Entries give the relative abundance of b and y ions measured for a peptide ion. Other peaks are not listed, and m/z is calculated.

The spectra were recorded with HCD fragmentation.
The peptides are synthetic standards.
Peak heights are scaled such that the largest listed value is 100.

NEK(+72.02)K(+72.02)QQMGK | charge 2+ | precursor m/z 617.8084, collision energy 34
[147.113,19] [y1]
[204.134,75] [y2]
[244.093,20] [b2]
[335.175,51] [y3]
[386.695,1] [b5++]
[396.208,1] [y6++]
[444.209,52] [b3]
[450.725,1] [b6++]
[463.233,30] [y4]
[496.266,17] [y7++]
[591.292,52] [y5]
[644.325,9] [b4]
[772.384,4] [b5]
[791.408,100] [y6]
[900.442,4] [b6]
[991.524,72] [y7]
[1031.483,2] [b7]
[1120.567,5] [y8]

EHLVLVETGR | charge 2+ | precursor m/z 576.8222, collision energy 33
[175.119,100] [y1]
[232.140,5] [y2]
[267.109,56] [b2]
[333.188,8] [y3]
[380.193,43] [b3]
[461.256,9] [b8++]
[462.231,13] [y4]
[512.301,6] [y9++]
[561.299,28] [y5]
[674.383,55] [y6]
[773.452,78] [y7]
[886.536,72] [y8]

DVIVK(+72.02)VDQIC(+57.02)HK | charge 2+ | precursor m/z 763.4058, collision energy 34
[147.113,79] [y1]
[215.103,100] [b2]
[328.187,81] [b3]
[599.816,20] [y9++]
[621.824,23] [b10++]